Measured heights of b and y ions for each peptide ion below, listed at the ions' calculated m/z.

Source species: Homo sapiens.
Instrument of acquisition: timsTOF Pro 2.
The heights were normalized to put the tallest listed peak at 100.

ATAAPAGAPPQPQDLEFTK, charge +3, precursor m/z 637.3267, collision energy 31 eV
244.129(61) [b3];
315.166(48) [b4];
395.229(38) [y3];
412.219(47) [b5];
489.251(63) [y8++];
524.271(48) [y4];
540.278(49) [b7];
611.315(31) [b8];
637.356(28) [y5];
650.333(72) [y11++];
708.367(21) [b9];
752.383(26) [y6];
798.407(100) [y15++];
833.925(48) [y16++];
933.479(48) [b11];
977.494(50) [y8];
1105.552(20) [y9];
1202.605(34) [y10]

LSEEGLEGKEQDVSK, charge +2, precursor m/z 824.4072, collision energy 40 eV
330.166(77) [b3];
333.213(42) [y3];
448.240(80) [y4];
459.209(100) [b4];
629.314(55) [b6];
705.341(35) [y6];
758.357(52) [b7];
815.378(81) [b8];
833.436(27) [y7];
943.473(53) [b9];
1019.500(50) [y9];
1189.606(61) [y11];
1315.601(35) [b12]

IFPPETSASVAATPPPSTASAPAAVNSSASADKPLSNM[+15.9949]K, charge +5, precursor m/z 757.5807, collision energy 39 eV
261.160(100) [b2];
353.184(58) [y6++];
408.191(45) [y3];
474.745(41) [y8++];
495.223(42) [y4];
632.814(54) [y12++];
676.330(39) [y13++];
685.356(35) [b6];
705.360(56) [y6];
733.351(53) [y14++];
782.885(54) [y15++];
833.455(30) [y7];
843.425(35) [b8];
853.923(53) [y17++];
902.449(24) [y18++];
930.457(64) [b9];
948.482(38) [y8];
1029.525(24) [b10];
1100.562(50) [b11];
1177.588(12) [y11];
1208.095(68) [y25++];
1256.621(62) [y26++];
1264.620(28) [y12]

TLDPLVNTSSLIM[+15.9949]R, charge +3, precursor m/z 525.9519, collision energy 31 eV
427.219(56) [b4];
435.238(100) [y3];
540.303(36) [b5];
548.323(57) [y4];
635.354(89) [y5];
639.371(67) [b6];
681.358(80) [y12++];
722.387(76) [y6];
823.434(48) [y7];
937.477(50) [y8]

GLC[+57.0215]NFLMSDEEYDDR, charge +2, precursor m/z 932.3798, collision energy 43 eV
290.146(51) [y2];
331.143(49) [b3];
405.173(39) [y3];
445.186(43) [b4];
568.236(39) [y4];
592.255(100) [b5];
697.279(32) [y5];
705.339(59) [b6];
826.321(43) [y6];
836.379(71) [b7];
941.348(47) [y7];
1028.380(39) [y8];
1038.438(36) [b9];
1159.421(56) [y9];
1272.505(11) [y10];
1459.587(45) [b12]

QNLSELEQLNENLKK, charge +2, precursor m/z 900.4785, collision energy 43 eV
443.225(78) [b4];
572.267(48) [b5];
631.377(74) [y5];
858.504(70) [y7];
986.563(56) [y8];
1115.605(100) [y9];
1228.690(39) [y10]

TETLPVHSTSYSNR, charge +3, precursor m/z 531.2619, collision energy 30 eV
231.098(41) [b2];
289.162(47) [y2];
376.194(42) [y3];
445.229(31) [b4];
476.218(50) [y8++];
525.752(51) [y9++];
527.264(60) [b10++];
539.257(26) [y4];
574.278(100) [y10++];
626.289(26) [y5];
630.820(41) [y11++];
652.312(27) [b12++];
681.344(44) [y12++];
709.333(32) [b13++];
727.337(38) [y6];
745.865(23) [y13++];
814.369(63) [y7];
951.428(28) [y8];
1050.496(18) [y9];
1147.549(20) [y10]

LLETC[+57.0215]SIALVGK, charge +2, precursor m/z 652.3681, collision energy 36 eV
204.134(24) [y2];
227.175(28) [b2];
303.203(34) [y3];
356.218(36) [b3];
416.287(64) [y4];
457.266(37) [b4];
487.324(78) [y5];
600.408(22) [y6];
617.296(13) [b5];
687.440(79) [y7];
704.328(16) [b6];
817.412(18) [b7];
847.471(41) [y8];
888.450(22) [b8];
948.518(100) [y9];
1001.534(16) [b9];
1077.561(78) [y10];
1190.645(14) [y11]

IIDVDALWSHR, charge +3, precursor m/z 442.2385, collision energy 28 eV
227.175(15) [b2];
342.202(23) [b3];
399.210(92) [y3];
492.257(15) [y8++];
549.770(20) [y9++];
556.298(12) [b5];
585.289(100) [y4];
606.312(35) [y10++];
627.335(16) [b6];
698.373(34) [y5];
769.410(45) [y6];
884.437(46) [y7];
983.506(18) [y8];
1098.533(18) [y9]

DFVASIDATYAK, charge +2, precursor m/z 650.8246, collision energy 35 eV
263.103(73) [b2];
362.171(78) [b3];
381.213(39) [y3];
433.208(46) [b4];
553.298(69) [y5];
633.324(56) [b6];
668.325(67) [y6];
781.409(37) [y7];
868.441(100) [y8];
939.478(78) [y9];
1038.547(46) [y10]

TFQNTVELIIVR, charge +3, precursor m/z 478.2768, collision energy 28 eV
387.271(54) [y3];
500.355(100) [y4];
592.273(31) [b5];
613.440(14) [y5];
691.341(9) [b6];
742.482(49) [y6];
820.384(36) [b7];
841.551(43) [y7]

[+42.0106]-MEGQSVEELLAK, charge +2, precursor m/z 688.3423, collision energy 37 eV
218.150(29) [y2];
303.101(99) [b2];
331.234(100) [y3];
360.122(99) [b3];
488.181(32) [b4];
573.361(99) [y5];
575.213(77) [b5];
702.403(77) [y6];
801.472(83) [y7];
803.324(80) [b7];
888.504(80) [y8];
1016.562(51) [y9];
1073.584(76) [y10];
1202.626(27) [y11]